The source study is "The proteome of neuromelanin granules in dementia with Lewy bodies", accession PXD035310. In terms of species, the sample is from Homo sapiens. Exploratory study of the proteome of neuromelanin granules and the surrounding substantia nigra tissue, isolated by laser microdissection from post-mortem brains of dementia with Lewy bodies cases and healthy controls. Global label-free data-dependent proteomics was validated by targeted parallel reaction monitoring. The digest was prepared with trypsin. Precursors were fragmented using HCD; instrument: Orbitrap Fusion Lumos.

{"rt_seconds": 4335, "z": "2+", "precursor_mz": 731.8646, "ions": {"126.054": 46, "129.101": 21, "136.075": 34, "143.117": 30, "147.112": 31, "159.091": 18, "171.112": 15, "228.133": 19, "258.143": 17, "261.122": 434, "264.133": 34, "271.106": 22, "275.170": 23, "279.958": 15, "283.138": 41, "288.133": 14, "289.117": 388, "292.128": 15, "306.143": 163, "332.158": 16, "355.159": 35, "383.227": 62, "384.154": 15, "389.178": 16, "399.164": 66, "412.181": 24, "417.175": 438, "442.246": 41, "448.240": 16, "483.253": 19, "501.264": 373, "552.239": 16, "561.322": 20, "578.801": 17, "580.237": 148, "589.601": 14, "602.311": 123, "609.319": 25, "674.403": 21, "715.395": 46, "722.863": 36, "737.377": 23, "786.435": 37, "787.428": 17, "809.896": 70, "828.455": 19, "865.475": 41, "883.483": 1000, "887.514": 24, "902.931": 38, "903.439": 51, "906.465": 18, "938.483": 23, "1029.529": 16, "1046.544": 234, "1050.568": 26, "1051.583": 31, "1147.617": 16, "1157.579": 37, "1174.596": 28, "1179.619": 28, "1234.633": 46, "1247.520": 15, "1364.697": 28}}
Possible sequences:
1) [+27.9949]-PYQYPALTPEQK (probable, 85%)
Mods: formylation on the N-terminus; Formula: C68H99N15O21; Theoretical neutral mass: 1461.7140 Da; Source protein: Fructose-bisphosphate aldolase A (ALDOA, P04075); Species: Homo sapiens; Observed mass: 1461.715 Da
Marked peaks: b1 126.054 | y1-H2O 129.101 | imm Y 136.075 | y1 147.112 | y2-NH3 258.143 | a2 261.122 | internal YQ-CO 264.133 | b2-H2O 271.106 | y2 275.170 | b2 289.117 | internal YQ 292.128 | internal YPA 332.158 | internal PEQ 355.159 | internal PALT 383.227 | a3 389.178 | b3-H2O 399.164 | b3 417.175 | y8^2 442.246 | y4-H2O 483.253 | y4 501.264 | a4 552.239 | y10-H2O^2 578.801 | b4 580.237 | y5 602.311 | internal PALTPE 609.319 | y6 715.395 | y7 786.435 | y8-H2O 865.475 | y8 883.483 | y9-NH3 1029.529 | y9 1046.544 | y10-NH3 1157.579 | y10 1174.596